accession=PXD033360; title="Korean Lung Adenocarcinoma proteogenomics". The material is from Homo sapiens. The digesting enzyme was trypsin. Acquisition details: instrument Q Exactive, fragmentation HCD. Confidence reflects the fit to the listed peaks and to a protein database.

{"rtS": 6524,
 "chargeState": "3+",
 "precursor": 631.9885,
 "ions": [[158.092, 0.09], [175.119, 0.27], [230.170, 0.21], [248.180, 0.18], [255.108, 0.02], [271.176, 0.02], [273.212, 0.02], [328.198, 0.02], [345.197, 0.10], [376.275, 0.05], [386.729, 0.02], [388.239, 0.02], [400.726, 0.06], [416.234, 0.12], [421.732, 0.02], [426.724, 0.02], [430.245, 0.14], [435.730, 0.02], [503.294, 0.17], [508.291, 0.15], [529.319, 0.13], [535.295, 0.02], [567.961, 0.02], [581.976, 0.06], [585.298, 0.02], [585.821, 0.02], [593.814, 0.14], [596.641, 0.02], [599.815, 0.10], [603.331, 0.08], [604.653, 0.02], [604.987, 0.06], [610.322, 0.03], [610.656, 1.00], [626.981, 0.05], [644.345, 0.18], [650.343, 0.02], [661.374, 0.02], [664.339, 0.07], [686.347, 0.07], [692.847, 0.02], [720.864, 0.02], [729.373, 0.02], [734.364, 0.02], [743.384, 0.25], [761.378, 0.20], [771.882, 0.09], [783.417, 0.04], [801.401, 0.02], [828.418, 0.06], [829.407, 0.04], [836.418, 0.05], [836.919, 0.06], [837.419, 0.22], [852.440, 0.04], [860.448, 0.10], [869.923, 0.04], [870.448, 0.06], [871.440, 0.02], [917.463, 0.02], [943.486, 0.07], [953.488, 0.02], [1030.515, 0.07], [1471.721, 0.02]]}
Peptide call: (+229.16)-DALDRSM(+15.99)VEEGTGLR, very high, 99%
Modifications: a TMT 6/10/11-plex tag on the N-terminus and oxidation on M7
Chemical formula: C74[13C]4H133N22[15N]O29S
Precursor mass error: -1.5 ppm
Protein: Plectin (PLEC, Q15149)
Protein positions: 4585-4599
Organism: Homo sapiens
Observed mass: 1892.944 Da
Residues whose order the peaks leave open: S6-M7, G11-L14
Identified fragments: [(158.092, "y1-NH3"), (175.119, "y1"), (230.170, "whole tag"), (271.176, "y2-NH3"), (328.198, "y3-NH3"), (345.197, "b1"), (388.239, "a2"), (400.726, "b5²⁺"), (416.234, "b2"), (435.730, "b6-NH3²⁺"), (503.294, "y5"), (529.319, "b3"), (610.656, "precursor-CH4SO³⁺"), (644.345, "b4"), (761.378, "y7"), (783.417, "b5-NH3"), (860.448, "y8"), (870.448, "b6-NH3"), (943.486, "y9-CH4SO"), (1030.515, "y10-CH4SO")]